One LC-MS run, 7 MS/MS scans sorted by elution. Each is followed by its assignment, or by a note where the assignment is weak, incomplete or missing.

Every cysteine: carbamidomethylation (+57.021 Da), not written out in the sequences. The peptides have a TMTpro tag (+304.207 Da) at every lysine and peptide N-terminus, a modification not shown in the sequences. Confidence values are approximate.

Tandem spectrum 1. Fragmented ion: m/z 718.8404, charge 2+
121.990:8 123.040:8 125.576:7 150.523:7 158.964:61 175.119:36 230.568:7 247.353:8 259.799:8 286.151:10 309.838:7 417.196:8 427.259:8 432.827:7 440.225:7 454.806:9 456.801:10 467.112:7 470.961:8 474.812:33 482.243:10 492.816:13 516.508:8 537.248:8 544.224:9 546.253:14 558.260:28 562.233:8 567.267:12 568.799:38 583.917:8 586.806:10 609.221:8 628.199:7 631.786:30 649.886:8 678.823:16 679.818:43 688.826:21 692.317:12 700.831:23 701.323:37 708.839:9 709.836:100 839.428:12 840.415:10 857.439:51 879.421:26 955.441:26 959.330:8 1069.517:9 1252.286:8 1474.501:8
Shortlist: unknown
Measured neutral mass: 1435.666 Da

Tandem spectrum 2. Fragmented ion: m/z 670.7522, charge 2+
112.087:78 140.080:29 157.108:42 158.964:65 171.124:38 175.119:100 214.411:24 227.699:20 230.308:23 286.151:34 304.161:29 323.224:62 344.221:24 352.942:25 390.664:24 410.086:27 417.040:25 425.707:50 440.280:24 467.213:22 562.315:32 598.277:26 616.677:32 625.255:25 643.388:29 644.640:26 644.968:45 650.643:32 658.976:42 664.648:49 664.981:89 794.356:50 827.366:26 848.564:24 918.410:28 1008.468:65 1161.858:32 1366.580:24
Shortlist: no reliable match
Measured neutral mass: 1339.490 Da

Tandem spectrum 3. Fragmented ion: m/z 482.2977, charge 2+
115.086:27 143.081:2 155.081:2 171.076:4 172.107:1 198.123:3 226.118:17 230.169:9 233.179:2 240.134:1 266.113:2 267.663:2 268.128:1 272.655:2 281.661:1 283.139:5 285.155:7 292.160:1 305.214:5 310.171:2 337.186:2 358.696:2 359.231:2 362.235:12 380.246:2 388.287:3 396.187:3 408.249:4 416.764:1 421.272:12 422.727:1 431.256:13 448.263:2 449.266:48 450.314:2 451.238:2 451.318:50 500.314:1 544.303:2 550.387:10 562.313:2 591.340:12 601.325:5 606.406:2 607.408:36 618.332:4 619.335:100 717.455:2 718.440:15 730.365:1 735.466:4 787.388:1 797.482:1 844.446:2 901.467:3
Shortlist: unknown
Measured neutral mass: 962.581 Da

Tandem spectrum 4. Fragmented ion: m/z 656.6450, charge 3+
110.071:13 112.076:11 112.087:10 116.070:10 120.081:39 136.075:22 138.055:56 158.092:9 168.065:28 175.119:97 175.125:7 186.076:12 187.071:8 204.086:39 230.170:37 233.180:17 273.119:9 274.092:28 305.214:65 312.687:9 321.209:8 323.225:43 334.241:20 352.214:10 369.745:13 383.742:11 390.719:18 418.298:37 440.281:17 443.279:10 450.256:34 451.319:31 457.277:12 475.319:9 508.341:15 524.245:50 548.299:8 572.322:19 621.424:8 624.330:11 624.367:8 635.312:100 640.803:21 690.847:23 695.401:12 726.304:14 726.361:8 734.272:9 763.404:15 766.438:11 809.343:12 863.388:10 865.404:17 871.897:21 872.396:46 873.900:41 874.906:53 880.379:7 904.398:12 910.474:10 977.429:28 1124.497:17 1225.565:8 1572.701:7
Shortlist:
  FGDRFPAM[+15.9949]SDAYDR	85%
  none of these	15%
PTMs: oxidation on M8; Calculated monoisotopic mass: 1966.9168 Da; Measured neutral mass: 1966.913 Da
Peak labels: R-NH3 immonium = 112.087, F immonium = 120.081, Y immonium = 136.075, y1-NH3 = 158.092, y1 = 175.119, y2-NH3 = 273.119, cleaved tag = 305.214, b4++ = 390.719, y4 = 524.245, b7++ = 548.299, b3 = 624.330, precursor-CH4SO+++ = 635.312, y6 = 726.304, b4-NH3 = 763.404, y7-CH4SO = 809.343, y8-CH4SO = 880.379, b5-NH3 = 910.474, y9-CH4SO = 977.429, y10-CH4SO = 1124.497

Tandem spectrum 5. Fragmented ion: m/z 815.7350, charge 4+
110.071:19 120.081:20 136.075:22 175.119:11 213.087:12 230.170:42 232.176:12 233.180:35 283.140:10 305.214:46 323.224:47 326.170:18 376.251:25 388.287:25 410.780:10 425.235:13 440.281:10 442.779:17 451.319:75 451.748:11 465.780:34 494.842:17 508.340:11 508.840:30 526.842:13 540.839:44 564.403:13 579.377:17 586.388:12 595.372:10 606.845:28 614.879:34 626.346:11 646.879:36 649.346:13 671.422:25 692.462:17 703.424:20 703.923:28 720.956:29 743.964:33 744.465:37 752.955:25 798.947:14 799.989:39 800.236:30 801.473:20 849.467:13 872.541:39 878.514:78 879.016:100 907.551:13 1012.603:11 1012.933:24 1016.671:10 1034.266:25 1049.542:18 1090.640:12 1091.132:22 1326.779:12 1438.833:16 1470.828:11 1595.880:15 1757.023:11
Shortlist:
  M[+15.9949]KPVPDLVPGNFKSQLQK picked at isotope +1	90%
PTMs: oxidation on M1; Calculated monoisotopic mass: 3257.9316 Da; Measured neutral mass: 3258.911 Da (M+1 peak)
Peak labels: F immonium = 120.081, cleaved tag = 305.214, PDL internal = 326.170, b2++ = 442.779, y1 = 451.319, b4++ = 540.839, y2 = 579.377, b6++ = 646.879, y3 = 692.462, b7++ = 703.424, b7++ iso1 = 703.923, y7++ = 743.964, y7++ iso1 = 744.465, b8++ = 752.955, y5 = 907.551, b4-CH4SO = 1016.671

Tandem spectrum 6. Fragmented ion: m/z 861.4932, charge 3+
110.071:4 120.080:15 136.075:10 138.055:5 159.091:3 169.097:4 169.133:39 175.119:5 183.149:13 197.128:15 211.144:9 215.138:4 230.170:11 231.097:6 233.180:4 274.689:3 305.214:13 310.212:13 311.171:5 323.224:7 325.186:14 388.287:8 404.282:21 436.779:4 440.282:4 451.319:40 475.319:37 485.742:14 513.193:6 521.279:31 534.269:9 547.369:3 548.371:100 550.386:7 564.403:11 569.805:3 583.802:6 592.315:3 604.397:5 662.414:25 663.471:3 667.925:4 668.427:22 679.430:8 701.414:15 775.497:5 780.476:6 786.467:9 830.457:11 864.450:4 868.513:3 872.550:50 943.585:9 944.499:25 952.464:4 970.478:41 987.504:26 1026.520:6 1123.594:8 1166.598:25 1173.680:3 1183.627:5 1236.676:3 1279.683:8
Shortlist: no peptide assigned
Measured neutral mass: 2581.458 Da

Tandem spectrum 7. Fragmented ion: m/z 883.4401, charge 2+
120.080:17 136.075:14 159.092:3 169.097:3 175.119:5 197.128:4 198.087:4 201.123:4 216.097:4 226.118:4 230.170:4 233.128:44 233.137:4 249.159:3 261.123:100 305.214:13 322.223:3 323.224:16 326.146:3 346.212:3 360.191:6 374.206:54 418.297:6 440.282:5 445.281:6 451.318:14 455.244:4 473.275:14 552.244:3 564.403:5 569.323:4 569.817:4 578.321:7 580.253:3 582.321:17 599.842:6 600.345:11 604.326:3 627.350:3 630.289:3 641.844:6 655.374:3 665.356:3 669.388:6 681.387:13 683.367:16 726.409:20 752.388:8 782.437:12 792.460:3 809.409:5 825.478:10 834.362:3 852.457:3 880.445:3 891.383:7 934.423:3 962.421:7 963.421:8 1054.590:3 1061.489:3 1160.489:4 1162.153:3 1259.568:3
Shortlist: unidentified
Measured neutral mass: 1764.866 Da

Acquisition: The analysed material came from Homo sapiens. The protease used was trypsin. Which instrument and fragmentation? Orbitrap Exploris 480 and HCD.